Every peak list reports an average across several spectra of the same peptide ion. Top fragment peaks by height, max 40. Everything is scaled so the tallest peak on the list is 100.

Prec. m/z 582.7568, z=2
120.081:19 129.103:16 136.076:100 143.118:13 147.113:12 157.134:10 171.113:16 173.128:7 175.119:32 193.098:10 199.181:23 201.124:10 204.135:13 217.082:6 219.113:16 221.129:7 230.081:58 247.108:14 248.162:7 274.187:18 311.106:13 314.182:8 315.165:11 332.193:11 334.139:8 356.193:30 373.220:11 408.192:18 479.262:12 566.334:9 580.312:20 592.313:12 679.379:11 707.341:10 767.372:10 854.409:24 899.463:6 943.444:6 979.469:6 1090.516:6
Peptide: YM[+15.9949]FDALC[+57.0215]TK, probability 99%
Mods: oxidation on M2 and carbamidomethylation on C7; Chemical formula: C51H77N11O16S2; Residues the ladder does not order: Y1-M2, A5-L6
Identified fragments: 147.113 y1, 248.162 y2, 408.192 y3, 592.313 y5, 707.341 y6, 854.409 y7, 311.106 b2, 129.103 y1-H2O, 247.108 b2-CH4SO, 334.139 int(FDA), 120.081 imm(F), 136.076 imm(Y)

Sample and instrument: This one is from Escherichia coli. Fragmented by HCD.